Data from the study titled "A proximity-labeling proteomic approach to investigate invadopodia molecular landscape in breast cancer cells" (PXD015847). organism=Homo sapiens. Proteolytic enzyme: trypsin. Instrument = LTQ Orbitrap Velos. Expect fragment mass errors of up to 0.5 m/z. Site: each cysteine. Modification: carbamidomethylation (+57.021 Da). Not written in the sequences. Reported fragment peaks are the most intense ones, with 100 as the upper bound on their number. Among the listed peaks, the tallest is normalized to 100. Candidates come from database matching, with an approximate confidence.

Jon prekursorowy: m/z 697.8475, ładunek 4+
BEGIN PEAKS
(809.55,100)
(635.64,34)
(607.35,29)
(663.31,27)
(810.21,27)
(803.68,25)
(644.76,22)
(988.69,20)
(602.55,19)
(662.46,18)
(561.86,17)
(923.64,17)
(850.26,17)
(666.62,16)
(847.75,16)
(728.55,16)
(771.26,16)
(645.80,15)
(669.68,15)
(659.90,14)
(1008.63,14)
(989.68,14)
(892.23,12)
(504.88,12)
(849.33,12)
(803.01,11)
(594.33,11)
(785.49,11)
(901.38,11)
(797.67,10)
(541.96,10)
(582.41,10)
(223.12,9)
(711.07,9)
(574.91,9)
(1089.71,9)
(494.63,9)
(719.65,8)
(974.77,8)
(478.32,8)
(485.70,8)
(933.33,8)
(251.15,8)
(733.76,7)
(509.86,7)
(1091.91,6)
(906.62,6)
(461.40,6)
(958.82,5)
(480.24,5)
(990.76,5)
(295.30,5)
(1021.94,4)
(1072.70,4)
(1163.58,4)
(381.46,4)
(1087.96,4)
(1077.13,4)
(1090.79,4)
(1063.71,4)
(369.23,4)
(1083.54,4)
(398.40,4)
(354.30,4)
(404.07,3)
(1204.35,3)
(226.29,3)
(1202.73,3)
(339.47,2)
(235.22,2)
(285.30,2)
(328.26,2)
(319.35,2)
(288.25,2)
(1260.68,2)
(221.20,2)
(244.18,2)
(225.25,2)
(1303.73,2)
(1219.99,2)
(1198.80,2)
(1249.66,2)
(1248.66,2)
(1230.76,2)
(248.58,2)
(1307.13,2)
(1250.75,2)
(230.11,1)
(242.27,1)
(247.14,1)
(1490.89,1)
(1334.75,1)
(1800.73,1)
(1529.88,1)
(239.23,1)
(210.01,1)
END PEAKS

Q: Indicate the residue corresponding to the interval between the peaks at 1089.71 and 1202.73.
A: Peak-to-peak difference 113.02; matches leucine or isoleucine (L/I), residue mass 113.08.

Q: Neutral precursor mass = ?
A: The expression (m/z − 1.00728) × 4 evaluates to 2787.361 Da.

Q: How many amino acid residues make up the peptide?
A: The peptide has 23 residues.

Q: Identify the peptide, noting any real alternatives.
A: SYLPNAHLECHYTLTPYIHPHPK (prob. 0.99)

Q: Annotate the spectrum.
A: a2 = 223.12, y2-H2O = 226.29, y2 = 244.18, b2 = 251.15, y3 = 381.46, y4 = 478.32, y8 2+ = 494.63, y16 3+ = 669.68, y6 = 728.55, y12 2+ = 733.76, y20 3+ = 809.55, b21 3+ = 849.33, b14 2+ = 850.26, y22 3+ or b15 2+ = 901.38, y8 = 988.69, y8 isotope = 989.68, b17-H2O 2+ = 1021.94, y9 = 1089.71, y9 isotope = 1090.79, y10 = 1202.73, y21-H2O 2+ = 1260.68, y11 = 1303.73

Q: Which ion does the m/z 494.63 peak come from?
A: The peak at m/z 494.63 is assigned to y8 2+, which represents the last 8 residues (PYIHPHPK), charge 2+.

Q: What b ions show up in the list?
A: b2, b14 and b21.